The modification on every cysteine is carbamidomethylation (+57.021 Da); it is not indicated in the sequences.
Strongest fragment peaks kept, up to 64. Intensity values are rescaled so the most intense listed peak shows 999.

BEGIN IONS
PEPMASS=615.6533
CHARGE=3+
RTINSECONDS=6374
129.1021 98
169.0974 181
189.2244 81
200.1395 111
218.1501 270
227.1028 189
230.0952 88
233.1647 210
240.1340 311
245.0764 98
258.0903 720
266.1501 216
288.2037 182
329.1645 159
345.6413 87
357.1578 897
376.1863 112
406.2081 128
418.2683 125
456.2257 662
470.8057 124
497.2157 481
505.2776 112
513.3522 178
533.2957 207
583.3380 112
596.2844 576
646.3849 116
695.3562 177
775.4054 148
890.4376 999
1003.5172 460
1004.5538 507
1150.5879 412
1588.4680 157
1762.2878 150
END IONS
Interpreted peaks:
- 218.1501: y2
- 418.2683: y4
- 533.2957: y5
- 646.3849: y6
- 775.4054: y7
- 890.4376: y8
- 1003.5172: y9
- 1150.5879: y10
- 169.0974: b2
- 240.1340: b3
- 497.2157: b5
- 596.2844: b6
- 695.3562: b7
- 129.1021: y1-H2O
- 200.1395: y2-H2O
- 230.0952: int(PC-CO)
- 245.0764: int(DE)
- 258.0903: int(PC)
- 357.1578: int(PCV)
- 376.1863: int(FLD)
- 456.2257: int(PCVV)
Sequence: (+26)-AAAPCVVFLDELDSIAK - 0.90
Precursor mass error: -0.5 ppm
Backbone bonds with an ion: 12 of 16
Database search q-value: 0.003
Measured neutral mass: 1843.938 Da

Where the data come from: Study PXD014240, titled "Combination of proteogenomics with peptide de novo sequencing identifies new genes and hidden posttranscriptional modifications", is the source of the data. Sample origin: Sordaria macrospora. Sample details: strain: R19027 (wild type); genotype: wild type; genome: PRJNA391581; material: mycelium; time: 7 days; medium: BMM liquid medium; method: trypsin digestion, pH 8. The protease used was trypsin.